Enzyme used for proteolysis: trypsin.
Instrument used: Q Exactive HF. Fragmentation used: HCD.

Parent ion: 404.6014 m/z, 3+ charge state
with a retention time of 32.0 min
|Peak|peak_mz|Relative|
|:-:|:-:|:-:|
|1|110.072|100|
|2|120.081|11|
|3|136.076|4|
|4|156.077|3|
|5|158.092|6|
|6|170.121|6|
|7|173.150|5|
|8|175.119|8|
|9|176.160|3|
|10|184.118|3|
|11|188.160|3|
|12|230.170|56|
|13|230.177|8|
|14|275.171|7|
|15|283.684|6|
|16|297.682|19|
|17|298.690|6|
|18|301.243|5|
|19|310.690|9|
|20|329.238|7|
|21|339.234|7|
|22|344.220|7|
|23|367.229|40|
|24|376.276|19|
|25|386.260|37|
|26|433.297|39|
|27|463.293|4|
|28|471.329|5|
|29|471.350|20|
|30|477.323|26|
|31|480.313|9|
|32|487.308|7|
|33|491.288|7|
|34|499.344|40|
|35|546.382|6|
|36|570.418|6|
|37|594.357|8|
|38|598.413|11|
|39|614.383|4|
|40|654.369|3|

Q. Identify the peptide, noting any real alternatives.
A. [TMT6plex]-VGLVHTK[TMT6plex], firm, 98%

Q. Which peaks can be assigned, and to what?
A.
immonium H: 110.07
intact tag: 230.17
y3-H2O^2: 298.69
a1: 301.24
b1: 329.24
y1: 376.28
b2: 386.26
a3: 471.35
y2: 477.32
b3: 499.34
a4: 570.42
b4: 598.41
y3: 614.38